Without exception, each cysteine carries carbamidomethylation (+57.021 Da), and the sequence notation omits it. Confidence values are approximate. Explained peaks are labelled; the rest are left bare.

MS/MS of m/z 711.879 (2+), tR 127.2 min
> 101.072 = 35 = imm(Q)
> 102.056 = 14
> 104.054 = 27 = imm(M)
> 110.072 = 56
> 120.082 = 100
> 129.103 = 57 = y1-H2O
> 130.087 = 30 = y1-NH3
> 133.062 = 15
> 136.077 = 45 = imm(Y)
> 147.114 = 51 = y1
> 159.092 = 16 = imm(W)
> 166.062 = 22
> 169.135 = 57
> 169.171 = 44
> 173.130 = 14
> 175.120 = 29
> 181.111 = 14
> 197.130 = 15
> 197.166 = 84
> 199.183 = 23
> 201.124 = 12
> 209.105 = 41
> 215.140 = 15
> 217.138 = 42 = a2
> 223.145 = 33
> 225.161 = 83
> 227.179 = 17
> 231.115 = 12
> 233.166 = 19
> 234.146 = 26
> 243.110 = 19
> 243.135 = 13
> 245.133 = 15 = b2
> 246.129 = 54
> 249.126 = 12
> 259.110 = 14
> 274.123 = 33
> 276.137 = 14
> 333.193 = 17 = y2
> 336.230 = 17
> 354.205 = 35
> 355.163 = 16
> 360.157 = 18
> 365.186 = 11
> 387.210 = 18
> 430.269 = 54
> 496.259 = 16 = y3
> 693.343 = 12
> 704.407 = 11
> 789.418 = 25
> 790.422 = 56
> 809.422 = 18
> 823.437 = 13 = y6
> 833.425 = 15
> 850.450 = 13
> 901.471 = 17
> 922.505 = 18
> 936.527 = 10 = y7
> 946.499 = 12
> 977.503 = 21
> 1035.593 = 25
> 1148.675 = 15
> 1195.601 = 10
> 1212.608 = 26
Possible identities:
1. LMNQLIDVYWK: 99%
Modified residues: none
Chemical formula: C67H103N15O17S
Calculated mass: 1421.7377 Da
Share of listed intensity explained: 21%
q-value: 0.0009
Source protein: Peptidyl-tRNA hydrolase (CAALFM_C108820CA, Q5APM6)
Position in protein: 47-57
Protein's organism: Candida albicans
Neutral mass: 1421.743 Da
Order not shown by the fragments: L1-M2, N3-Q4, I6-V8

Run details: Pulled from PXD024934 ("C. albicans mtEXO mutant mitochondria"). In terms of species, the sample is from Candida albicans. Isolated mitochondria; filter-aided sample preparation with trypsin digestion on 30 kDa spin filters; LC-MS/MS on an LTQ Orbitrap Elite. Sample details: material: isolated mitochondria; extract: FASP trypsin digest. Digestion was done with trypsin. Tandem mass spectra were obtained on LTQ Orbitrap Elite by means of HCD fragmentation.